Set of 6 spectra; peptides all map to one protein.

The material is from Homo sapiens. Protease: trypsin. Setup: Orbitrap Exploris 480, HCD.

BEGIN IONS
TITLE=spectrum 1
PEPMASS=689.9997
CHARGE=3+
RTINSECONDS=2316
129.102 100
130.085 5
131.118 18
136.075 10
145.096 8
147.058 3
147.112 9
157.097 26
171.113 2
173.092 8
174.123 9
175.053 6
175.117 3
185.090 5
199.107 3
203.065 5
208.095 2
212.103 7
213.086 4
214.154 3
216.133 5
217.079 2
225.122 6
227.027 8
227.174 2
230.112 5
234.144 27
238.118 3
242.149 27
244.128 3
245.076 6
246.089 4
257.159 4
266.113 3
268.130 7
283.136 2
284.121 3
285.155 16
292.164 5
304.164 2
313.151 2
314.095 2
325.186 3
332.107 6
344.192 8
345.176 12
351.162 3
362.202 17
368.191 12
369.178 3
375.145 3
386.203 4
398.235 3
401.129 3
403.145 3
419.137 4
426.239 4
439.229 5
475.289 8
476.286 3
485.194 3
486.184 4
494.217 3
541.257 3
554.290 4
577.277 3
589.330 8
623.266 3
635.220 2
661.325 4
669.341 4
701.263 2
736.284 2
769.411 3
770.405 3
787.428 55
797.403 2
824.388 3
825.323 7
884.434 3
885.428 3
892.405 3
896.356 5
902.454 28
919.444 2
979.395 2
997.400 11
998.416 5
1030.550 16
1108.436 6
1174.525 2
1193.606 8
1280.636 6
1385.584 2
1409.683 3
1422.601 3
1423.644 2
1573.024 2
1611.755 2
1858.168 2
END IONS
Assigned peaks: 147.112 y1, 234.144 y2, 362.202 y3, 475.289 y4, 589.330 y5, 787.428 y7, 902.454 y8, 1030.550 y9, 1193.606 y10, 1280.636 y11, 1409.683 y12, 1611.755 y14, 892.405 y16++, 157.097 b1, 285.155 b2, 386.203 b3, 130.085 y1-NH3, 216.133 y2-H2O, 344.192 y3-H2O, 345.176 y3-NH3, 173.092 y3-NH3++, 769.411 y7-H2O, 770.405 y7-NH3, 884.434 y8-H2O, 885.428 y8-NH3, 268.130 b2-NH3, 368.191 b3-H2O, 369.178 b3-NH3, 439.229 b4-H2O, 129.102 a1, 257.159 a2, 171.113 internal PT-CO, 185.090 internal DP-CO, 199.107 internal PT, 203.065 internal SD, 212.103 internal QT-H2O, 213.086 internal DP, 214.154 internal IQ-CO, 230.112 internal QT, 242.149 internal IQ, 244.128 internal KD, 245.076 internal DE, 292.164 internal YK, 313.151 internal PTN, 314.095 internal SDE-H2O, 332.107 internal SDE, 403.145 internal ASDE, 419.137 internal SDES, 554.290 internal PTNIQ, 136.075 Imm-Y
ID: [Carbamyl]-LQTASDESYKDPTNIQSK - probable

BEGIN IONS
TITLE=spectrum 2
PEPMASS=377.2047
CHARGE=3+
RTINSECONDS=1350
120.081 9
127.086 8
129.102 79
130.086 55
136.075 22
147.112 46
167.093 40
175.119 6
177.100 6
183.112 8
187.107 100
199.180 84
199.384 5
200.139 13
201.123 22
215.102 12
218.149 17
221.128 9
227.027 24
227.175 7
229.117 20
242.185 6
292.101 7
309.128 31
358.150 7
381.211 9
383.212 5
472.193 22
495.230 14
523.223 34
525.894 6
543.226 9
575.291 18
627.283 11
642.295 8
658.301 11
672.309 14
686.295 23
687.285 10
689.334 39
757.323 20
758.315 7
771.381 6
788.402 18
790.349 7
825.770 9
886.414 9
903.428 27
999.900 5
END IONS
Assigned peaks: 147.112 y1, 218.149 y2, 381.211 y3, 575.291 y4, 689.334 y5, 788.402 y6, 903.428 y7, 227.175 b2, 129.102 y1-H2O, 130.086 y1-NH3, 200.139 y2-H2O, 201.123 y2-NH3, 672.309 y5-NH3, 771.381 y6-NH3, 199.180 a2, 187.107 internal DV-CO, 215.102 internal DV, 229.117 internal ID, 309.128 internal NH[Carbamidomethyl], 358.150 internal H[Carbamidomethyl]Y, 472.193 internal NH[Carbamidomethyl]Y, 523.223 internal DVNH[Carbamidomethyl], 543.226 internal NH[Carbamidomethyl]YA, 136.075 Imm-Y
ID: LIDVNH[Carbamidomethyl]YAK - probable

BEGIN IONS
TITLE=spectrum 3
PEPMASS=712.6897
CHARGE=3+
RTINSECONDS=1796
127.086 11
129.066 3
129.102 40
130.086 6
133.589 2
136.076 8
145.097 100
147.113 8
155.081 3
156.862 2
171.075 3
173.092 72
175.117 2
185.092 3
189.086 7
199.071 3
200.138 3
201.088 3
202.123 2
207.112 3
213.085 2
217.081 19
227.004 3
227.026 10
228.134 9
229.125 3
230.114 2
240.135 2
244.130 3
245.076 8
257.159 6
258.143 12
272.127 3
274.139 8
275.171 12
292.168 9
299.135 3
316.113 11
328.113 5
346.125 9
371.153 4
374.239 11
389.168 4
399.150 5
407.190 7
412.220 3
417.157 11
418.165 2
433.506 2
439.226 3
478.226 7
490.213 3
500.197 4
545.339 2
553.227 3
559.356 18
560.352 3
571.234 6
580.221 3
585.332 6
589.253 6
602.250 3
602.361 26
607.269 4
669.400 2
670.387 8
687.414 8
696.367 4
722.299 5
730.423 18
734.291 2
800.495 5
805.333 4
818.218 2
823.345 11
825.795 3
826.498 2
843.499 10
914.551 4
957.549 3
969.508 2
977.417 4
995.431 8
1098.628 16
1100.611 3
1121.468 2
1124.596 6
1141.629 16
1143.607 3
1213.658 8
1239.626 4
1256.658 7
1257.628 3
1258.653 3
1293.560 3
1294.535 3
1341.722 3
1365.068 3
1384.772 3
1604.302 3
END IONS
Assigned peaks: 147.113 y1, 275.171 y2, 374.239 y3, 545.339 y4, 602.361 y5, 730.423 y6, 843.499 y7, 957.549 y8, 1141.629 y10, 1256.658 y11, 173.092 b2, 274.139 b3, 389.168 b4, 589.253 b6, 995.431 b9, 1293.560 b12, 129.102 y1-H2O, 130.086 y1-NH3, 257.159 y2-H2O, 258.143 y2-NH3, 585.332 y5-NH3, 1124.596 y10-NH3, 1239.626 y11-NH3, 155.081 b2-H2O, 371.153 b4-H2O, 500.197 b5-H2O, 571.234 b6-H2O, 734.291 b7-H2O, 977.417 b9-H2O, 145.097 a2, 185.092 internal PS, 189.086 internal TD-CO, 199.071 internal TD-H2O, 200.138 internal NL-CO, 201.088 internal EA, 213.085 internal DP, 217.081 internal TD, 228.134 internal NL, 244.130 internal KD, 245.076 internal DE, 292.168 internal YK, 299.135 internal PSN, 316.113 internal DEA, 328.113 internal TDE-H2O, 346.125 internal TDE, 407.190 internal YKD, 412.220 internal PSNL, 478.226 internal AYKD, 136.076 Imm-Y
ID: TATDEAYKDPSNLQGK[Carbamyl]VQK - probable

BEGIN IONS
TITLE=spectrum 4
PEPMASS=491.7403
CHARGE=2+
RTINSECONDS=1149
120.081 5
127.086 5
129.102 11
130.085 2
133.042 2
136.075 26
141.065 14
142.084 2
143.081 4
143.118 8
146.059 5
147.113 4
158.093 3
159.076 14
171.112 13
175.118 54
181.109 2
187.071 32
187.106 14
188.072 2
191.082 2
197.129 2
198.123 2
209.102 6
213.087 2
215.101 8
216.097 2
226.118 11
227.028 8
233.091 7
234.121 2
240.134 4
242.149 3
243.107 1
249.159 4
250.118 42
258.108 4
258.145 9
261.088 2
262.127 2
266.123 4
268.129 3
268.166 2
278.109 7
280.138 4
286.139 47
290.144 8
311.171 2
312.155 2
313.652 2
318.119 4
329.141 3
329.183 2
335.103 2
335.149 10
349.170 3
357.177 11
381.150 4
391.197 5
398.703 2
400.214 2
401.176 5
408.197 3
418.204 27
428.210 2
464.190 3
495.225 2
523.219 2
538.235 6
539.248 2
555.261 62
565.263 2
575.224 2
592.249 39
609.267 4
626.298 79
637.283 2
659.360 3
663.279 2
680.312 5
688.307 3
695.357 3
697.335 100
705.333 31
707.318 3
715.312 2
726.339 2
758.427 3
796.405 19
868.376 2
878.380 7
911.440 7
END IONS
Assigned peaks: 175.118 y1, 290.144 y2, 418.204 y3, 555.261 y4, 626.298 y5, 313.652 y5++, 697.335 y6, 349.170 y6++, 796.405 y7, 398.703 y7++, 911.440 y8, 187.071 b2, 286.139 b3, 357.177 b4, 428.210 b5, 158.093 y1-NH3, 401.176 y3-NH3, 538.235 y4-NH3, 609.267 y5-NH3, 680.312 y6-NH3, 268.129 b3-H2O, 159.076 a2, 258.145 a3, 329.183 a4, 143.081 internal AA, 143.118 internal VA-CO, 171.112 internal VA, 181.109 internal AH-CO, 187.106 internal DV-CO, 209.102 internal AH, 215.101 internal DV, 242.149 internal VAA, 266.123 internal HQ, 280.138 internal AAH, 381.150 internal HQD, 408.197 internal AAHQ
ID: ADVAAHQDR - secure

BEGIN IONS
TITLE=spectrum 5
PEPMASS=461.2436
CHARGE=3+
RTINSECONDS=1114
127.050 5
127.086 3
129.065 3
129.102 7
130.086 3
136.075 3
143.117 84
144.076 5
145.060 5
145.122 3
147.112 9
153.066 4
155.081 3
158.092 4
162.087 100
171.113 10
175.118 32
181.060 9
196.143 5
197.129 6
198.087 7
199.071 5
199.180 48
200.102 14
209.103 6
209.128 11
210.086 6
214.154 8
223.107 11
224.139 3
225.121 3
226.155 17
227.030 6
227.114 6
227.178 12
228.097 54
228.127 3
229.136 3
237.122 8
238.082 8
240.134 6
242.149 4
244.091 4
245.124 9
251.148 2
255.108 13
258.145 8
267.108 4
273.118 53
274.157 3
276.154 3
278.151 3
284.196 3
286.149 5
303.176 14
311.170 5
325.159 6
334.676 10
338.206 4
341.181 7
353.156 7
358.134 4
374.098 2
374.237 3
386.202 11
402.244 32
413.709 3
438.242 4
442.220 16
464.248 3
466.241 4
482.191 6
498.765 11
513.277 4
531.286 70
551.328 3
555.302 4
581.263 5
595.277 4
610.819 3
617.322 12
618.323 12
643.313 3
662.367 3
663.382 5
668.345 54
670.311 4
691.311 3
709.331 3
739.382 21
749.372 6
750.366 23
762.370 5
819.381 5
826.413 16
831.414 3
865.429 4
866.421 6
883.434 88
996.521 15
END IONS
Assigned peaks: 175.118 y1, 303.176 y2, 402.244 y3, 531.286 y4, 668.345 y5, 334.676 y5++, 739.382 y6, 826.413 y7, 413.709 y7++, 883.434 y8, 442.220 y8++, 996.521 y9, 498.765 y9++, 555.302 y10++, 145.060 b1, 273.118 b2, 386.202 b3, 158.092 y1-NH3, 286.149 y2-NH3, 513.277 y4-H2O, 865.429 y8-H2O, 610.819 y11-NH3++, 255.108 b2-H2O, 245.124 a2, 143.117 internal LG-CO, 171.113 internal LG, 209.103 internal AH, 214.154 internal QL-CO, 240.134 internal LGS-H2O, 242.149 internal QL, 258.145 internal LGS, 267.108 internal HE, 284.196 internal LLG, 353.156 internal GSAH
ID: [Carbamidomethyl]-SQLLGSAHEVQR - probable

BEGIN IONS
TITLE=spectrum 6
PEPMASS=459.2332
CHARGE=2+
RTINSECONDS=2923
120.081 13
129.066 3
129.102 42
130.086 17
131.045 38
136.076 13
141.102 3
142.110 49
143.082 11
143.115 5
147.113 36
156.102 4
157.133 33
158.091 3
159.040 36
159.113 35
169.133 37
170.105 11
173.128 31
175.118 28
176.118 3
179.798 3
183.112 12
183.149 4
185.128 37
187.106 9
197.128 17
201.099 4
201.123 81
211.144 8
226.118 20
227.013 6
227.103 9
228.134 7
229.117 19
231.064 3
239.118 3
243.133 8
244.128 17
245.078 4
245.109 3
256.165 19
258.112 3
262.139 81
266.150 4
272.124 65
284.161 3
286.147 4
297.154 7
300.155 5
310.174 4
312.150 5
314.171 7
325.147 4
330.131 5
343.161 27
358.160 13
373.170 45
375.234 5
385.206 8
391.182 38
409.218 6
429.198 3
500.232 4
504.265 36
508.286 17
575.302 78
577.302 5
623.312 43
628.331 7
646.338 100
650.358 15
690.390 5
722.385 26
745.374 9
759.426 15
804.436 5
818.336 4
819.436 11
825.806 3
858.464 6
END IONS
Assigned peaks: 147.113 y1, 262.139 y2, 391.182 y3, 504.265 y4, 575.302 y5, 646.338 y6, 759.426 y7, 159.040 b1, 272.124 b2, 343.161 b3, 129.102 y1-H2O, 130.086 y1-NH3, 245.109 y2-NH3, 373.170 y3-H2O, 628.331 y6-H2O, 325.147 b3-H2O, 131.045 a1, 244.128 a2, 143.082 internal AA, 157.133 internal LA-CO, 185.128 internal LA, 243.133 internal LE, 245.078 internal ED, 256.165 internal LAA, 314.171 internal ALE, 358.160 internal LED, 385.206 internal AALE, 429.198 internal ALED
ID: [Carbamyl]-DLAALEDK - probable

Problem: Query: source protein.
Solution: Spectrin alpha chain, non-erythrocytic 1 (SPTAN1, Q13813).